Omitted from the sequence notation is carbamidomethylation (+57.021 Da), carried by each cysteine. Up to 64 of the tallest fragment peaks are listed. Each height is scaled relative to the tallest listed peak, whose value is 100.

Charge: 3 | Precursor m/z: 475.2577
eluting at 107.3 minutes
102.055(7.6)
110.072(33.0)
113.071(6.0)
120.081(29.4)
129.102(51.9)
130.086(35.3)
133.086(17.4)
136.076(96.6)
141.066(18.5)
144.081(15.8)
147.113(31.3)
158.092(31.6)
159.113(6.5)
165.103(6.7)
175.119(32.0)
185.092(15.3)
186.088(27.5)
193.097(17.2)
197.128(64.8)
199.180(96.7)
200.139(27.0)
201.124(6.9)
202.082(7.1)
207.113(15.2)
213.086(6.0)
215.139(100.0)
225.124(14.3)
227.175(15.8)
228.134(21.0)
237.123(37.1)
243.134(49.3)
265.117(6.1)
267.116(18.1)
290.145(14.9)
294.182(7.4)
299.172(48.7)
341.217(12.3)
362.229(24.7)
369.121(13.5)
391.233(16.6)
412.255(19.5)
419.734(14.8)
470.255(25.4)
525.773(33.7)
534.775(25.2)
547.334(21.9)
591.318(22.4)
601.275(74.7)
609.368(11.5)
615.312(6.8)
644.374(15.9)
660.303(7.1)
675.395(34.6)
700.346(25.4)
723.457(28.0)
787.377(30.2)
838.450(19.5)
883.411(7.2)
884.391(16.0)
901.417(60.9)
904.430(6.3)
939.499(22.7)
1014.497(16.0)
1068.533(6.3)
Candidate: ELLETYQRPFK [0.99]
Mods: none; Formula: C66H102N16O19; Mass error: +0.4 ppm; Bond coverage: 9 of 10; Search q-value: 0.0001; From protein: Uncharacterized protein HP_0495 (HP_0495, O25237); Species: Helicobacter pylori; Precursor neutral mass: 1422.751 Da
Peak identities: a1 = 102.055; immonium F = 120.081; y1-H2O = 129.102; y1-NH3 = 130.086; immonium Y = 136.076; y1 = 147.113; a2 = 215.139; b2-H2O = 225.124; b2 = 243.134; y2 = 294.182; y3 = 391.233; y6^2+ = 419.734; y7^2+ = 470.255; y8-H2O^2+ = 525.773; y8^2+ = 534.775; y4 = 547.334; y9^2+ = 591.318; y5 = 675.395; y6 = 838.450; y7 = 939.499; y8 = 1068.533

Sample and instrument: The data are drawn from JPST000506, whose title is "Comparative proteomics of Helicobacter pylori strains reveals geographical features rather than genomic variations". The sample: organism: Helicobacter pylori. Protease: trypsin.